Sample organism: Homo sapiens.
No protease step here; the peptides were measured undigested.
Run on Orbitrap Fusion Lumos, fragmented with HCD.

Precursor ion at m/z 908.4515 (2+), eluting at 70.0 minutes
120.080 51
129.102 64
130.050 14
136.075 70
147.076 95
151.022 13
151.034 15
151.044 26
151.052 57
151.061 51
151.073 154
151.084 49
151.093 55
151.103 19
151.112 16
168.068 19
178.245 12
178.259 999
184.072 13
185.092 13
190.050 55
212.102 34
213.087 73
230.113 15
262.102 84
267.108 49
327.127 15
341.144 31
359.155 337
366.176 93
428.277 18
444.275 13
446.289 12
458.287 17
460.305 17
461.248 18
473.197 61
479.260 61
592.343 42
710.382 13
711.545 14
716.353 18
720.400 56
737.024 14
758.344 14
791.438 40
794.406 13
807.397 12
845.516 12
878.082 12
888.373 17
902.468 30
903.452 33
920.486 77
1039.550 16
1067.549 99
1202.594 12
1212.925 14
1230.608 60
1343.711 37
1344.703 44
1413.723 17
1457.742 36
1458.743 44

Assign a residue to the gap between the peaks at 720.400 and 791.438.
Peak-to-peak difference 71.038; matches alanine (A), residue mass 71.037.

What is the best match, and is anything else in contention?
{"EHVIIQAEFYLNPDQ": 0.98}

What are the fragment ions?
- 147.076: y1+
- 262.102: y2+
- 359.155: y3+
- 473.197: y4+
- 267.108: b2+
- 366.176: b3+
- 479.260: b4+
- 592.343: b5+
- 720.400: b6+
- 791.438: b7+
- 920.486: b8+
- 1067.549: b9+
- 1230.608: b10+
- 1457.742: b12+
- 130.050: y1-NH3+
- 341.144: y3-H2O+
- 461.248: b4-H2O+
- 902.468: b8-H2O+
- 903.452: b8-NH3+
- 1039.550: a9+
- 185.092: internal-PD-CO
- 212.102: internal-NP
- 213.087: internal-PD
- 327.127: internal-NPD
- 120.080: imm. F
- 136.075: imm. Y
- 1458.743: b12+ M+1

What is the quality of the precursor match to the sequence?
The m/z should be 908.4492 in theory, so the error is +2.5 ppm.

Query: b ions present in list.
b2, b3, b4, b5, b6, b7, b8, b9, b10 and b12.